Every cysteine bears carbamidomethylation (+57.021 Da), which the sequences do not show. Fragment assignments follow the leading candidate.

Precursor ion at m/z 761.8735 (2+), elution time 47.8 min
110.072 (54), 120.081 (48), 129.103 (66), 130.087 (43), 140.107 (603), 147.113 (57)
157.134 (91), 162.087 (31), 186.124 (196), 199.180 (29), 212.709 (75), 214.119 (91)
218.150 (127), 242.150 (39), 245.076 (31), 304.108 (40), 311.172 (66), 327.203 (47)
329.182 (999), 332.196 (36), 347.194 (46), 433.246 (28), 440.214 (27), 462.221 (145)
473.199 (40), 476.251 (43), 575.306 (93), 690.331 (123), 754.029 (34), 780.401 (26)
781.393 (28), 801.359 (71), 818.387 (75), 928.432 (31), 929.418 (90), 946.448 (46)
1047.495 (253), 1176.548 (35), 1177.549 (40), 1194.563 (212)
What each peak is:
y1 +K	147.113
y2 +A	218.150
y3 +E	347.194
y4 +D	462.221
y5 +I	575.306
y6 +D	690.331
y7 +Q	818.387
y8 +Q	946.448
y9 +T	1047.495
y10 +F	1194.563
b3 +SGK[Propionyl]	329.182
b4 +F	476.251
b10	1176.548
y1-H2O	129.103
y1-NH3	130.087
y7-NH3	801.359
y8-H2O	928.432
y8-NH3	929.418
y10-NH3	1177.549
b3-H2O	311.172
internal GK[Propionyl]	242.150
internal DE	245.076
internal K[Propionyl]F	332.196
internal K[Propionyl]FT	433.246
internal TQQD	473.199
F immonium	120.081
Putative IDs: {"SGK[Propionyl]FTQQDIDEAK": "highly likely"}
Cleavages seen: 10 of 12 | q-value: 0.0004 | Order not fixed by the main ion series: S1-K3

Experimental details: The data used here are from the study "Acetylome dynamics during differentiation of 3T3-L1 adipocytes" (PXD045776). Biological source: Mus musculus. The sample: strain: 3T3-L1; material: differentiating adipocyte cells; extract: acetyl-lysine peptide immunoaffinity enrichment. Digested with trypsin. The measurements were made on Q Exactive HF.